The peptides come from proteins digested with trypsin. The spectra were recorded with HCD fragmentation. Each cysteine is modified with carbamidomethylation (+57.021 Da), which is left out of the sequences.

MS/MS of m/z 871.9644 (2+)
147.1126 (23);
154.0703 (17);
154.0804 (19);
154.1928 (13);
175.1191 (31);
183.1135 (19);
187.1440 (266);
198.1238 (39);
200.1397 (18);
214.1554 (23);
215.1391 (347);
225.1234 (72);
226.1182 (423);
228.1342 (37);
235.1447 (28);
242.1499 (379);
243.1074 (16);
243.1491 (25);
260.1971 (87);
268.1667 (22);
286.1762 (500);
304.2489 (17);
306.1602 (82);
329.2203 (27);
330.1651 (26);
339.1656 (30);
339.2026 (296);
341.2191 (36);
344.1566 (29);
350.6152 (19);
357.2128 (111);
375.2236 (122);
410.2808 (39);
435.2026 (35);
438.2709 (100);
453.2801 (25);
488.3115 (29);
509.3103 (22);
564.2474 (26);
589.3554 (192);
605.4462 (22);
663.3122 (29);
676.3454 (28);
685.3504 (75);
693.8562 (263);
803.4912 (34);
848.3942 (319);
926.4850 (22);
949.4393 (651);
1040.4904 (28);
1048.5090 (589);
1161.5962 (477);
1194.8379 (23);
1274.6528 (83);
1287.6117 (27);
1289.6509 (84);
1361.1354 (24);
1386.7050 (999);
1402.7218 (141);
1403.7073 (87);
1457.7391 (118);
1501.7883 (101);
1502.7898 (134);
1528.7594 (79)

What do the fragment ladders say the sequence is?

With m/z 871.9644 and charge 2+, the precursor has a neutral mass of 1741.914 Da.

y series from the C-terminal end, starting value H2O + H+ (19.018):
y1 175.1191: +156.1013 = R
y2 306.1602: +131.0411 = M
y3 435.2026: +129.0424 = E
y4 564.2474: +129.0448 = E
y5 663.3122: +99.0648 = V
y7 848.3942: +185.0820 = a gap that could be A + N, or G + Q
y8 949.4393: +101.0451 = T
y9 1048.5090: +99.0697 = V
y10 1161.5962: +113.0872 = L/I
y11 1289.6509: +128.0547 = Q
y12 1386.7050: +97.0541 = P
y13 1457.7391: +71.0341 = A
Between the last y ion and the whole peptide (MH+): 285.18 = a gap, left open

For the b series, read from the N-terminus and start from a proton (1.007):
b2 215.1391: +214.1318 = a gap that could be L/I + T
b3 286.1762: +71.0371 = A
b4 357.2128: +71.0366 = A

The steps fix <gap 214.1318>AAPQLVT<gap 185.0820>VEEMR, where a mass stands for residues that they leave open. I and L are not distinguished.

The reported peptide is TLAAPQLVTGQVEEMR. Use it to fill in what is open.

- TL: calculated 214.132, observed 214.1318
- GQ: calculated 185.080, observed 185.0820
Its calculated mass is 1741.903 Da, and the precursor gives 1741.914.

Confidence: probable
Assignments: [(175.12, "y1"), (306.16, "y2"), (435.20, "y3"), (564.25, "y4"), (663.31, "y5"), (848.39, "y7"), (949.44, "y8"), (1048.51, "y9"), (1161.60, "y10"), (1289.65, "y11"), (1386.71, "y12"), (693.86, "y12²⁺"), (1457.74, "y13"), (215.14, "b2"), (286.18, "b3"), (357.21, "b4"), (268.17, "b3-H2O"), (339.20, "b4-H2O"), (187.14, "a2"), (329.22, "a4"), (198.12, "PQ-CO internal"), (200.14, "QV-CO internal"), (214.16, "QL-CO internal"), (226.12, "PQ internal"), (228.13, "QV internal"), (242.15, "QL internal"), (341.22, "QLV internal"), (438.27, "PQLV internal")]